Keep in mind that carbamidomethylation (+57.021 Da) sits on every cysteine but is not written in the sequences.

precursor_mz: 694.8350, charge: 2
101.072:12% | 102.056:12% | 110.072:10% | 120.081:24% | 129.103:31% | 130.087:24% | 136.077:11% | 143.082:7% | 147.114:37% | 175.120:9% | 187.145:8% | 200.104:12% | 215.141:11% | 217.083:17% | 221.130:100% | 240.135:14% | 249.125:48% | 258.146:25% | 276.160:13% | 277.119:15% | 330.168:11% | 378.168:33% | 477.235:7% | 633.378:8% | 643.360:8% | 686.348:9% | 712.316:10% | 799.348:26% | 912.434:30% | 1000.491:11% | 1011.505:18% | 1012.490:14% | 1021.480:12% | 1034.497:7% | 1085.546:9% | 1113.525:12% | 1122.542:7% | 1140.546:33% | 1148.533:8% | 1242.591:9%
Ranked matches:
- TFEVISPSTEEK, carrying a sodium ion in place of a proton (+21.982 Da) at an undetermined site (fairly high)
Organism: Candida albicans; Neutral mass: 1387.655 Da
Matched peaks: E immonium 102.056 | F immonium 120.081 | y(1)-H2O 129.103 | y(1)-NH3 130.087 | y(1) 147.114 | a(2) 221.130 | b(2) 249.125 | y(2)-H2O 258.146 | y(2) 276.160 | int FE 277.119 | b(3) 378.168 | b(4) 477.235 | y(6) 712.316 | y(7) 799.348 | y(8) 912.434 | y(9) 1011.505 | y(10)-H2O 1122.542 | y(10) 1140.546

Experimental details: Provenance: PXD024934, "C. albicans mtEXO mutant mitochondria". The sample comes from Candida albicans. Conditions of this sample: material: isolated mitochondria; extract: FASP trypsin digest. Digestion of the proteins employed trypsin. Instrument = LTQ Orbitrap Elite; fragmentation = HCD.